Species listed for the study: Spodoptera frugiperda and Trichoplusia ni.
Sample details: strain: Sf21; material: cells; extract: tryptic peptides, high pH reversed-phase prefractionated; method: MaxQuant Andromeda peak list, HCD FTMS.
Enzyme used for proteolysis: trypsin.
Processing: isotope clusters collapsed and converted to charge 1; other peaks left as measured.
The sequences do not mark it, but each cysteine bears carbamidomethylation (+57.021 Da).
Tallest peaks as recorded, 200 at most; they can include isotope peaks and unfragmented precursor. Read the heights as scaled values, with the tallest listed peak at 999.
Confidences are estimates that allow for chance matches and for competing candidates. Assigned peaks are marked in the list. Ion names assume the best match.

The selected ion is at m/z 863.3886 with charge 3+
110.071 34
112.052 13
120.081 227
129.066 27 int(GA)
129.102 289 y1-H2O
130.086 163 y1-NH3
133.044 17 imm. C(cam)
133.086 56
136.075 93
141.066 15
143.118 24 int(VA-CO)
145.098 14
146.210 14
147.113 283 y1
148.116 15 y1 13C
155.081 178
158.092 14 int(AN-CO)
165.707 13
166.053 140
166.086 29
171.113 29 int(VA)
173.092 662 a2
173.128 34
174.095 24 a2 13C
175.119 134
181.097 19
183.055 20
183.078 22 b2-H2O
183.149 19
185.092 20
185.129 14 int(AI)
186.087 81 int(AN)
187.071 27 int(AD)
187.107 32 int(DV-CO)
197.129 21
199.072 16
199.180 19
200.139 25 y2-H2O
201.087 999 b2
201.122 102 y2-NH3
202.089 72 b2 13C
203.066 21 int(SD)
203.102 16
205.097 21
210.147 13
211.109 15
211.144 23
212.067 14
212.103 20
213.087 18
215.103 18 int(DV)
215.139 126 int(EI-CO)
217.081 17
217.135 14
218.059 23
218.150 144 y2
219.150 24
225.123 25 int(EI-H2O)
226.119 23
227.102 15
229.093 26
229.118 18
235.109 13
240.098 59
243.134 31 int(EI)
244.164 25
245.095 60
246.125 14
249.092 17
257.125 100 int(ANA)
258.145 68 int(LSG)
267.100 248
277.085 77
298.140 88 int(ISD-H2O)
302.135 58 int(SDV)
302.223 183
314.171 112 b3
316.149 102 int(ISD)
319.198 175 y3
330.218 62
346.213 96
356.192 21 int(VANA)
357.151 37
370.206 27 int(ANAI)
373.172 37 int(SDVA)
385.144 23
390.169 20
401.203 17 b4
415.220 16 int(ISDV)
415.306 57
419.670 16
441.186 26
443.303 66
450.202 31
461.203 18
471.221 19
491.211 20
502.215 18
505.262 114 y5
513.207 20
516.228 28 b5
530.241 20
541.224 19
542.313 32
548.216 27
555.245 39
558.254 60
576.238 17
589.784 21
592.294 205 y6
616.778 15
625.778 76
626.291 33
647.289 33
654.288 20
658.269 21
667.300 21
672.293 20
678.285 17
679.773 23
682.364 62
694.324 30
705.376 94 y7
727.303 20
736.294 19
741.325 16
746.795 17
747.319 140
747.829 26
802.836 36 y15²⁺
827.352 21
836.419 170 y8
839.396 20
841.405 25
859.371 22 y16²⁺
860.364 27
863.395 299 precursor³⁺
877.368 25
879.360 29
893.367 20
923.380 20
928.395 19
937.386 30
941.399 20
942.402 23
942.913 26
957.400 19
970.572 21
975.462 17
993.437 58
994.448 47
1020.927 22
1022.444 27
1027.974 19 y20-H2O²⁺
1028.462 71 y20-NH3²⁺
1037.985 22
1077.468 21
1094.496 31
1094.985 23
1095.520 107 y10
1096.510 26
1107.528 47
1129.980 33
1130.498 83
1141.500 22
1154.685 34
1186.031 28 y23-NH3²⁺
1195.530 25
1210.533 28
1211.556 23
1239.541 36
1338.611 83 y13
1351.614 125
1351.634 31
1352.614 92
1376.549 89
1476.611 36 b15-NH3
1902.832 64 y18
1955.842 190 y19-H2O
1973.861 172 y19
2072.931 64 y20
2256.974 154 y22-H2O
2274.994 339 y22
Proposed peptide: AEISDVANAILDGADCVMLSGETAK and a calcium ion in place of two protons (+37.947 Da), position not fixed by the fragments, very likely, 90%